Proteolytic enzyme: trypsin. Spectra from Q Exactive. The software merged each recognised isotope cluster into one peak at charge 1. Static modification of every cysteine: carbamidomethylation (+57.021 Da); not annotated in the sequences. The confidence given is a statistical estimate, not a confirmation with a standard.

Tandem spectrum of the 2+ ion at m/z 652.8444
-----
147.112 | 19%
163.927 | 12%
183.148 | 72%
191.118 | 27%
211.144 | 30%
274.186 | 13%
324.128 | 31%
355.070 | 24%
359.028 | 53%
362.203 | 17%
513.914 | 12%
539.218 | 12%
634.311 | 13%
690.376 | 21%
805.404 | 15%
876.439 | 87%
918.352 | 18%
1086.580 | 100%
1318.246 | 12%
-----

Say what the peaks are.
y1 (147.112); int. PL-28 (183.148); a2 (191.118); int. PL (211.144); y3 (362.203); y6 (690.376); y7 (805.404); y8 (876.439); y10 (1086.580)

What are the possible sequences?
1) AFPLADTNLSQK: 0.99

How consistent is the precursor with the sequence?
Calculated m/z: 652.8459; error: -2.3 ppm.